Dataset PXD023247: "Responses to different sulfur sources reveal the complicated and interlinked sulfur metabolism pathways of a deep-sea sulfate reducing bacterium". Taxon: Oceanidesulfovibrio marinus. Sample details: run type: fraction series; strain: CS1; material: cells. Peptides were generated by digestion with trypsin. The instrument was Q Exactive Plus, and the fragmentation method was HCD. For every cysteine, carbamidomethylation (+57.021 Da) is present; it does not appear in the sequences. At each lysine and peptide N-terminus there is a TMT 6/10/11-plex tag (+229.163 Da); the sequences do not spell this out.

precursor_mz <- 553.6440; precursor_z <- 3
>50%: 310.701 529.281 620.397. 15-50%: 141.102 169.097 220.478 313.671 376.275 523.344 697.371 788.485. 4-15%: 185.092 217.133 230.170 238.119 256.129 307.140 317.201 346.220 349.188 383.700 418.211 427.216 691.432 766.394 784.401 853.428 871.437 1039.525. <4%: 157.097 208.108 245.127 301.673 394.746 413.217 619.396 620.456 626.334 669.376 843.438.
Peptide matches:
* SPDPASSPAPFK	0.99
Precursor error: +1.2 ppm; Intensity explained: 85%; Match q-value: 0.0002; Stretches of unproven order: P2-D3
What each peak is: 141.102: int(PA-CO) | 157.097: int(SP-CO) | 169.097: int(PA) | 185.092: int(SP) | 217.133: int(PF-CO) | 230.170: whole tag | 238.119: int(PAS-H2O) | 245.127: int(PF) | 256.129: int(PAS) | 310.701: y3²⁺ | 317.201: b1 | 346.220: y4²⁺ | 376.275: y1 | 394.746: y5²⁺ | 413.217: int(PAPF) | 523.344: y2 | 529.281: b3 | 620.397: y3 | 626.334: b4 | 669.376: a5 | 691.432: y4 | 697.371: b5 | 766.394: b6-H2O | 784.401: b6 | 788.485: y5 | 843.438: a7 | 853.428: b7-H2O | 871.437: b7 | 1039.525: b9